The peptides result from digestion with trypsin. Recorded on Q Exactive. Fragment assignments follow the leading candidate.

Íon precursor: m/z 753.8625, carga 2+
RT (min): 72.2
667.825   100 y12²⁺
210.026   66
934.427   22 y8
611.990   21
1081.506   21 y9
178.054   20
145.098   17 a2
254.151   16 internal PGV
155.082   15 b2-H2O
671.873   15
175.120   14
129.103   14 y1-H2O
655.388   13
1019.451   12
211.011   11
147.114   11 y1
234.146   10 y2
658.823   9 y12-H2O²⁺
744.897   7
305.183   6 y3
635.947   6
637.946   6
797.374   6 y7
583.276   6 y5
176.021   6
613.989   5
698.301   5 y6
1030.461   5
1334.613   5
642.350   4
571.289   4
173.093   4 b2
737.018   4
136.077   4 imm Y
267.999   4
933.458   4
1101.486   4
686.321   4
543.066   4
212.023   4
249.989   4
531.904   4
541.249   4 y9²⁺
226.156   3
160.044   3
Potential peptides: {"TAPGVFHVDYDASK": 0.99}
Elemental formula: C68H99N17O22
Monoisotopic mass: 1505.7151 Da
Share of listed intensity explained: 51%
Bonds covered: 9 of 13
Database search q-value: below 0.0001
Measured neutral mass: 1505.710 Da
Order taken from the database: T1-A2, P3-V5, Y10-D11